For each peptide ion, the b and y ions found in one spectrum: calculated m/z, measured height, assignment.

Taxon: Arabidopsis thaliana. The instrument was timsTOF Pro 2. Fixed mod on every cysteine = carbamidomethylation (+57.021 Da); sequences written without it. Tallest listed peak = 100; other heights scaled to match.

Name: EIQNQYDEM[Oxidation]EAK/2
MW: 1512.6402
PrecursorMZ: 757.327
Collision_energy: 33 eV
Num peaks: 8
347.193 25 y3
494.228 100 y4
613.294 70 b5
623.271 74 y5
738.297 81 y6
901.361 83 y7
1143.462 44 y9
1271.521 50 y10

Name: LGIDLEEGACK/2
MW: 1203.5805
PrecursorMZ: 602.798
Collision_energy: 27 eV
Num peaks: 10
284.197 97 b3
399.224 70 b4
512.308 71 b5
564.245 44 y5
641.350 100 b6
693.287 42 y6
770.393 47 b7
806.371 77 y7
921.398 63 y8
1091.504 7 y10

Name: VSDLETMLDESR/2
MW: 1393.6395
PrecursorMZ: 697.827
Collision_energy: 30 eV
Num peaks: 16
302.135 37 b3
391.194 94 y3
415.219 71 b4
506.221 27 y4
544.261 65 b5
619.305 40 y5
645.309 48 b6
750.345 100 y6
776.349 23 b7
851.393 34 y7
889.434 34 b8
980.435 47 y8
1093.519 38 y9
1133.503 77 b10
1208.546 53 y10
1295.578 49 y11

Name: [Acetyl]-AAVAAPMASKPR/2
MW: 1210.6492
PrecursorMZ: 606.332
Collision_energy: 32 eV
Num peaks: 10
284.160 27 b3
355.198 52 b4
426.235 17 b5
487.299 23 y4
558.336 23 y5
689.376 32 y6
786.429 100 y7
857.466 48 y8
928.503 48 y9
1037.545 9 b11

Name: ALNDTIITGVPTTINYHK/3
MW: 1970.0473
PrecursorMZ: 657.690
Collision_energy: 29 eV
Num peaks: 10
447.235 83 y3
487.259 59 y8^2
536.793 100 y9^2
615.828 69 y11^2
836.949 39 y15^2
876.457 51 y7
899.483 44 b9
973.510 46 y8
998.552 81 b10
1129.600 7 y10

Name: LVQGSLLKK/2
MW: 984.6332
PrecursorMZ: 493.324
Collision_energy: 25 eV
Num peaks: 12
275.208 24 y2
341.218 14 b3
388.292 13 y3
485.272 12 b5
501.376 9 y4
588.408 12 y5
598.356 20 b6
645.429 100 y6
711.440 16 b7
773.488 98 y7
839.535 14 b8
872.556 30 y8

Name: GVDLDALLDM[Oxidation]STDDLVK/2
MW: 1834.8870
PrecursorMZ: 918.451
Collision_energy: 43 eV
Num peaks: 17
272.124 72 b3
359.265 100 y3
385.208 59 b4
500.235 79 b5
571.272 81 b6
589.319 69 y5
684.356 67 b7
690.367 7 y6
777.399 63 y7
797.440 41 b8
912.467 35 b9
924.434 46 y8
1039.461 80 y9
1152.545 76 y10
1265.629 78 y11
1336.667 30 y12
1451.693 49 y13

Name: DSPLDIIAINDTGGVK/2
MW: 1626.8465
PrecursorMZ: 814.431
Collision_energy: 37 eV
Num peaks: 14
360.224 37 y4
461.272 27 y5
528.230 44 b5
576.299 24 y6
641.314 100 b6
690.342 34 y7
754.398 39 b7
803.426 35 y8
825.435 23 b8
874.463 42 y9
938.519 52 b9
987.547 31 y10
1100.631 58 y11
1215.658 12 y12

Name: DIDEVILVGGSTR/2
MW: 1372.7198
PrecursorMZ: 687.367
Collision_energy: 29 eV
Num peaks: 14
420.220 60 y4
473.188 56 b4
477.242 52 y5
572.256 60 b5
576.310 92 y6
685.340 100 b6
689.394 55 y7
798.424 78 b7
802.478 63 y8
897.493 33 b8
901.547 69 y9
954.514 54 b9
1030.589 22 y10
1145.616 29 y11

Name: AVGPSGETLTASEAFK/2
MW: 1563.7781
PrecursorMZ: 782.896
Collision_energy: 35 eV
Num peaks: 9
469.241 73 b6
598.283 89 b7
812.415 100 b9
866.462 90 y8
967.509 83 y9
1096.552 96 y10
1153.573 59 y11
1240.606 97 y12
1394.680 77 y14